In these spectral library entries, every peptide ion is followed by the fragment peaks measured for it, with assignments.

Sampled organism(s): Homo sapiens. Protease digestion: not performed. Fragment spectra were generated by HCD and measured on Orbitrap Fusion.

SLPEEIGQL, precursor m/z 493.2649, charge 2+
84.044 | 17 (imm E-H2O),
86.096 | 100 (imm L/I),
87.055 | 7,
101.071 | 8 (imm Q),
118.086 | 7,
129.066 | 5,
129.102 | 7,
132.102 | 57 (y1),
136.076 | 7,
146.596 | 4,
146.604 | 6,
146.613 | 12,
146.622 | 6,
157.133 | 6,
169.061 | 4,
173.128 | 64 (a2),
175.108 | 8,
185.128 | 4,
186.087 | 17 (int GQ),
197.129 | 11,
199.108 | 15 (int PE-CO),
200.139 | 18,
201.123 | 25 (b2),
215.139 | 4,
216.098 | 4,
226.119 | 6,
227.103 | 33 (int PE),
228.134 | 13,
231.170 | 4,
242.150 | 6 (y2-H2O),
243.134 | 18 (y2-NH3),
244.093 | 6,
299.171 | 5 (y3-H2O),
300.156 | 16 (y3-NH3),
317.182 | 15 (y3),
331.125 | 4,
341.218 | 7,
356.145 | 47 (int PEE),
357.177 | 6,
358.197 | 11,
393.206 | 12,
430.266 | 7 (y4),
441.235 | 7,
469.229 | 20 (int LPEE),
478.277 | 5,
484.264 | 8 (precursor-H2O++),
515.247 | 4,
526.251 | 6 (int PEEIG),
538.252 | 6 (b5-H2O),
543.278 | 7,
556.262 | 9 (b5),
584.305 | 9,
591.362 | 4,
628.329 | 7,
651.335 | 8 (b6-H2O),
654.309 | 18 (int PEEIGQ),
669.345 | 18 (b6),
697.388 | 5,
740.394 | 4,
754.423 | 11,
785.403 | 33 (y7),
836.415 | 4 (b8-H2O),
853.492 | 8,
854.424 | 15 (b8)
Probability: 99%

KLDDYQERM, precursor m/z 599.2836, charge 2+
85.084 | 2,
86.096 | 5 (imm L/I),
101.071 | 3 (imm Q),
101.107 | 6 (a1),
106.263 | 2,
129.102 | 74,
136.076 | 19 (imm Y),
150.058 | 2 (y1),
152.143 | 2,
173.480 | 2,
175.119 | 5,
181.097 | 3,
197.165 | 17,
199.108 | 2,
214.192 | 3 (a2),
224.176 | 7 (b2-H2O),
225.160 | 4 (b2-NH3),
229.119 | 2 (int LD),
231.061 | 2 (int DD),
241.082 | 3,
242.187 | 8 (b2),
251.103 | 5 (int DY-CO),
258.109 | 3 (int QE),
269.125 | 3,
279.098 | 2 (int DY),
289.133 | 7 (y2-NH3),
292.130 | 7 (int YQ),
304.162 | 2,
306.160 | 13 (y2),
339.203 | 2 (b3-H2O),
340.187 | 2 (b3-NH3),
344.145 | 8 (int LDD),
357.214 | 6 (b3),
380.157 | 3,
394.125 | 4 (int DDY),
397.183 | 3,
426.236 | 2,
435.203 | 6 (y3),
455.214 | 2 (b4-NH3),
472.241 | 9 (b4),
479.215 | 3,
498.305 | 2,
524.757 | 5 (b8++),
525.252 | 5,
528.225 | 2,
533.763 | 17,
546.234 | 2 (y4-NH3),
563.261 | 10 (y4),
590.280 | 4 (precursor-H2O++),
590.771 | 23 (precursor-NH3++),
595.285 | 17,
710.311 | 10,
726.325 | 59 (y5),
807.327 | 3,
824.328 | 2 (y6-NH3),
825.338 | 15,
841.351 | 40 (y6),
892.407 | 2 (b7),
938.420 | 12,
939.349 | 2 (y7-NH3),
956.378 | 100 (y7),
1051.453 | 3 (y8-H2O),
1069.462 | 78 (y8),
1079.447 | 7
Probability: 99%